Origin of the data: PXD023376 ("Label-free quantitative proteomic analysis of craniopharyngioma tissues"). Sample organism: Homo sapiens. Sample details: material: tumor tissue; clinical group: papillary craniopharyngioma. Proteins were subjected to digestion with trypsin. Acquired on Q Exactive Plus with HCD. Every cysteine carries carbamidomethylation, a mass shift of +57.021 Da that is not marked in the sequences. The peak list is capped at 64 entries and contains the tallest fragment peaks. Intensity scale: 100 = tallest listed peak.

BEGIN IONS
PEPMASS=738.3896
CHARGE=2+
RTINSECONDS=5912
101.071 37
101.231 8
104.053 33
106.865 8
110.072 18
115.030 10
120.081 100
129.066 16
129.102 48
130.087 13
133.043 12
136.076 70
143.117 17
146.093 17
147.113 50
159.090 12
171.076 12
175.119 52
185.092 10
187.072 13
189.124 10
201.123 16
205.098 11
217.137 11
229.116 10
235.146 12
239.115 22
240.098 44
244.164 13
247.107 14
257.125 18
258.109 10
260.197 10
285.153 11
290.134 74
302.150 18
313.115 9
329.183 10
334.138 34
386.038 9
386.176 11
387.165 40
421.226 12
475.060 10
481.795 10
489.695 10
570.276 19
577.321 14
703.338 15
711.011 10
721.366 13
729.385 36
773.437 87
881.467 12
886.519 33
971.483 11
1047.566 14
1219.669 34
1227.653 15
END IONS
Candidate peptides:
  QQFGELPVSETLK	99%
Elemental formula: C66H106N16O22
Error: -1.4 ppm
Explained intensity: 51%
Bond coverage: 6 of 12
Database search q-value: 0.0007
Species: Homo sapiens
Measured neutral mass: 1474.765 Da
Order not shown by the fragments: F3-E5, P7-V8, S9-T11
Fragment matches: 101.071 a1; 120.081 imm(F); 129.102 y1-H2O; 130.087 y1-NH3; 147.113 y1; 187.072 int GE; 205.098 int FG; 239.115 b2-H2O; 240.098 b2-NH3; 257.125 b2; 260.197 y2; 334.138 int FGE; 386.176 b3-H2O; 387.165 b3-NH3; 577.321 y5; 703.338 b6; 729.385 precursor-H2O++; 773.437 y7; 881.467 b8-H2O; 886.519 y8; 1219.669 y11